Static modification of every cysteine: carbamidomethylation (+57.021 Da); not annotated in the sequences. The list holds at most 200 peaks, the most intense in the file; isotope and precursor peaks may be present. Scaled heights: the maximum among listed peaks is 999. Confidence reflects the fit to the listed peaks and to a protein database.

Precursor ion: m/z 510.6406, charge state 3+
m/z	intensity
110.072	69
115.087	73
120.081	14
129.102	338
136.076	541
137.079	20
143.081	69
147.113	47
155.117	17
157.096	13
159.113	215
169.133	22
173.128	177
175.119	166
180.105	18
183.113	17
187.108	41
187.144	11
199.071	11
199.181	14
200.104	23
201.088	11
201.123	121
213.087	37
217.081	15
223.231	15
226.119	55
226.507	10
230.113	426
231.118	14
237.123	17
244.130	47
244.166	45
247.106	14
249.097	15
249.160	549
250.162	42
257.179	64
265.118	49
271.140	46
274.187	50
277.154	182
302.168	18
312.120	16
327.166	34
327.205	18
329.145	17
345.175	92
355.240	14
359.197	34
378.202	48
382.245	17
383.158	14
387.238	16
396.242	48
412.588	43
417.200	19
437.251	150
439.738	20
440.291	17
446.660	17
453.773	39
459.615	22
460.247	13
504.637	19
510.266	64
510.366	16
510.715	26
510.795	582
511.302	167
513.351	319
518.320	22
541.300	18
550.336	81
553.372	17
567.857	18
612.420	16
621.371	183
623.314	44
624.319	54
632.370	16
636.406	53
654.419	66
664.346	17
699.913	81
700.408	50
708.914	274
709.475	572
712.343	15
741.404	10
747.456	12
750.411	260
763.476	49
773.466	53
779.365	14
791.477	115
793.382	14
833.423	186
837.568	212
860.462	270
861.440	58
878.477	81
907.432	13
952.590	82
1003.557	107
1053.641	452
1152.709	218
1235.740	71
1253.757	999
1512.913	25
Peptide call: LYTVTDKPVPIKR (confidence 0.99)
Mods: none
Elemental formula: C71H120N18O19
Intensity explained: 53%
Backbone bonds with an ion: 10 of 12
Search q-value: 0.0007
Peptide ends: one end was not made by the enzyme
Assignments: 1253.757 is y11 | 709.475 is y6 | 249.160 is a2 | 136.076 is Imm-Y | 1053.641 is y9 | 513.351 is y4 | 708.914 is y12^2 | 1152.709 is y10 | 837.568 is y7 | 277.154 is b2 | 173.128 is int. TV-28 | 175.119 is y1 | 201.123 is int. TV | 345.175 is int. TDK | 952.590 is y8 | 699.913 is y12-18^2 | 1235.740 is y11-18 | 257.179 is y4^2 | 265.118 is int. YT | 378.202 is b3 | 244.130 is int. DK | 250.162 is a2 iso1 | 327.166 is int. TDK-18 | 518.320 is y9-18^2 | 137.079 is Imm-Y iso1 | 417.200 is int. TVTD | 504.637 is precursor-18^3 | 567.857 is y10-18^2 | 237.123 is int. YT-28 | 183.113 is int. TV-18 | 612.420 is y5 | 217.081 is int. TD | 355.240 is y6^2 | 247.106 is int. YT-18 | 199.071 is int. TD-18

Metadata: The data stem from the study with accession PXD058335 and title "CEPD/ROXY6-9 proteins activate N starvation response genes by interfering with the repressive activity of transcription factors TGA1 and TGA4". Sampled organism(s): Arabidopsis thaliana. Recorded for this sample: strain: Col-0; material: root; treatment: biotin 150 µM, 1 h; extract: streptavidin pull-down of biotinylated proteins. enzyme=trypsin. The instrument in this experiment was Q Exactive HF. Where isotope peaks gave a fragment's charge, it was converted to its singly charged m/z.